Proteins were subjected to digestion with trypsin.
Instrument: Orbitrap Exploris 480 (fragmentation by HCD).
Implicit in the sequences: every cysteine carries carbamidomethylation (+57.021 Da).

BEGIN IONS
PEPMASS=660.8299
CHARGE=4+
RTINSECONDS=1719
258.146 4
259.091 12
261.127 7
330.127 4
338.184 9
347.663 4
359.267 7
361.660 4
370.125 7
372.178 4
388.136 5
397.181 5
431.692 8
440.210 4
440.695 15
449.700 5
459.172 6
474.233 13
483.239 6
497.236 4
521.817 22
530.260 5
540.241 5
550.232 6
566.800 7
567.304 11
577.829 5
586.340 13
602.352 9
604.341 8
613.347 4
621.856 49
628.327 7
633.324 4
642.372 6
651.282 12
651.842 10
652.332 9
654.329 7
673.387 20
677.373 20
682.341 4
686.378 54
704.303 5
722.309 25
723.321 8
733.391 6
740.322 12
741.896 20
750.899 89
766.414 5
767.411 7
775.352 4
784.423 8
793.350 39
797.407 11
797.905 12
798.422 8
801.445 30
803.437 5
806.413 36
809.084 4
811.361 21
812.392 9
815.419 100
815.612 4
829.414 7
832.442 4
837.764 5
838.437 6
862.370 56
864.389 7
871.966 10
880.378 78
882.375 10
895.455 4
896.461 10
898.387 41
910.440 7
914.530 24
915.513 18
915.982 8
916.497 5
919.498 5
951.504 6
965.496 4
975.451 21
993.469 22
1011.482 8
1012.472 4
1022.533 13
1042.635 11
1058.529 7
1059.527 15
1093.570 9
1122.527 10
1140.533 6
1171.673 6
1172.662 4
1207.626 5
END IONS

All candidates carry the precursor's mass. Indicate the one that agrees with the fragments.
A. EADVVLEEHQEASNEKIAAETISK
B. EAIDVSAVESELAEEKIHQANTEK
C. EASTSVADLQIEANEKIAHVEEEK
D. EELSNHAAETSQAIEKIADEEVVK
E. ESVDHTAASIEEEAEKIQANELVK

Which one? E, ESVDHTAASIEEEAEKIQANELVK.

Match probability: 99%
Peak annotations:
258.146: EK internal
259.091: EE internal
359.267: y3+
361.660: b7-H2O++
370.125: EEE-H2O internal
372.178: IEE internal
388.136: EEE internal
397.181: b8-H2O++
440.695: b9-H2O++
449.700: b9++
459.172: EEEA internal
497.236: b10-H2O++
521.817: y9++
550.232: b5-H2O+
577.829: y10-NH3++
586.340: y10++
602.352: y5+
613.347: y11-NH3++
621.856: y11++
651.282: b6-H2O+
673.387: y6+
677.373: y12-H2O++
686.378: y12++
722.309: b7-H2O+
740.322: b7+
741.896: y13-H2O++
750.899: y13++
784.423: y7-NH3+
793.350: b8-H2O+
801.445: y7+
806.413: y14-H2O++
811.361: b8+
815.419: y14++
837.764: y23+++
871.966: y15++
880.378: b9-H2O+
898.387: b9+
914.530: y8+
975.451: b18-H2O++
993.469: b10-H2O+
1011.482: b10+
1042.635: y9+
1122.527: b11-H2O+
1140.533: b11+
1171.673: y10+